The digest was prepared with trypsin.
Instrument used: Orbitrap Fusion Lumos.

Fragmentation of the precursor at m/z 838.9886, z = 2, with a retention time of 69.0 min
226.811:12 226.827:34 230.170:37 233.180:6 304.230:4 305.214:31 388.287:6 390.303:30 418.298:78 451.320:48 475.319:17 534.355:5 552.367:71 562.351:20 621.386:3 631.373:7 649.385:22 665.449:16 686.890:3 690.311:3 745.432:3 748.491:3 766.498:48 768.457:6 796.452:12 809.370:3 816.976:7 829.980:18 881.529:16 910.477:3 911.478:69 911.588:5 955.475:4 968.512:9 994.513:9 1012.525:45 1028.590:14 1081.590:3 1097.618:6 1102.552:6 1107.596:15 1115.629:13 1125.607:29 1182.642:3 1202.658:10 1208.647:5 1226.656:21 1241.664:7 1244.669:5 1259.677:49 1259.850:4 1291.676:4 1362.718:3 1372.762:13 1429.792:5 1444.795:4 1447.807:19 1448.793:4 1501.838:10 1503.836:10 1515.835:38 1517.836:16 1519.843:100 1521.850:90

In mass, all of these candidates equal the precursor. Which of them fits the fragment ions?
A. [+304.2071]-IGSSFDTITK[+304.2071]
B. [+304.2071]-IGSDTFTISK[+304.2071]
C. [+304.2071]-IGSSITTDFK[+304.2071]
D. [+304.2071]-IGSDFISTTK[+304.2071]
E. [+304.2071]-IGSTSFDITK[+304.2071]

A

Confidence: confident
Peak identities: 451.320 (y1); 552.367 (y2); 665.449 (y3); 766.498 (y4); 881.529 (y5); 1028.590 (y6); 1115.629 (y7); 1202.658 (y8); 1259.677 (y9); 418.298 (b1); 475.319 (b2); 562.351 (b3); 649.385 (b4); 796.452 (b5); 911.478 (b6); 1012.525 (b7); 1125.607 (b8); 1226.656 (b9); 748.491 (y4-H2O); 1097.618 (y7-H2O); 1241.664 (y9-H2O); 631.373 (b4-H2O); 994.513 (b7-H2O); 1107.596 (b8-H2O); 1208.647 (b9-H2O); 390.303 (a1); 534.355 (a3); 621.386 (a4); 768.457 (a5); 829.980 (p-H2O 2+); 305.214 (tag ion)